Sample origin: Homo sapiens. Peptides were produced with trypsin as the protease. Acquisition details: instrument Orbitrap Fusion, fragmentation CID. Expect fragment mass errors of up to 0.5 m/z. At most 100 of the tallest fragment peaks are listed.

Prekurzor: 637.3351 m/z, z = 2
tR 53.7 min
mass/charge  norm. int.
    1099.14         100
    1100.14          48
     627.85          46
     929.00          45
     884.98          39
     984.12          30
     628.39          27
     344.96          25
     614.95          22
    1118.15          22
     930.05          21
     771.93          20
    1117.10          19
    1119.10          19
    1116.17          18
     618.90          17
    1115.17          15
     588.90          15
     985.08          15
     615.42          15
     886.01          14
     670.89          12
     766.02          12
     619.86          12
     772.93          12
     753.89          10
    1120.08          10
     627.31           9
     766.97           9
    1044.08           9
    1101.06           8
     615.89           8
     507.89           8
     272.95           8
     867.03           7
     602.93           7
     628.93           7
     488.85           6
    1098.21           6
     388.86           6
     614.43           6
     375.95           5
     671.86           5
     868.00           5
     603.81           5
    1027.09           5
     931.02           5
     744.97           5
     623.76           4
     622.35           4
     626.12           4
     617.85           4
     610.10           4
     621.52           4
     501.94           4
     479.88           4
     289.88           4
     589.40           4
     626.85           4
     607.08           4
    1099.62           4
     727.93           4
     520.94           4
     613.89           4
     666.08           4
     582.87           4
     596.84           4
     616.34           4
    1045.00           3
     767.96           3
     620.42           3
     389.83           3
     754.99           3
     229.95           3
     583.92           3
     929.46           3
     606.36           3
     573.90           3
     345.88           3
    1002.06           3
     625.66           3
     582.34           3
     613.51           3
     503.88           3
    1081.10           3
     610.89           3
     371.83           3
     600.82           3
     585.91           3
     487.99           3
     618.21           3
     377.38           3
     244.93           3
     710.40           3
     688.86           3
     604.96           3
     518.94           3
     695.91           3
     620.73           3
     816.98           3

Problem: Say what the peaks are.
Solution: 289.88 is y2 +DR | 388.86 is y3 +V | 501.94 is y4 +L | 602.93 is y5 +T | 766.02 is y6 +Y | 929.00 is y7 +Y | 344.96 is b1 +(tmt)-D | 507.89 is b2 +Y | 670.89 is b3 +Y | 771.93 is b4 +T | 884.98 is b5 +L | 984.12 is b6 +V | 1099.14 is b7 +D | 371.83 is y3-NH3 | 585.91 is y5-NH3 | 753.89 is b4-H2O | 867.03 is b5-H2O | 1081.10 is b7-H2O | 479.88 is a2 | 627.85 is precursor-H2O++ | 671.86 is b3 13C | 754.99 is b4-H2O 13C | 772.93 is b4 13C | 868.00 is b5-H2O 13C | 886.01 is b5 13C | 985.08 is b6 13C

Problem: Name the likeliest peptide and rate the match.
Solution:
- (tmt)-DYYTLVDR (confidence 0.98)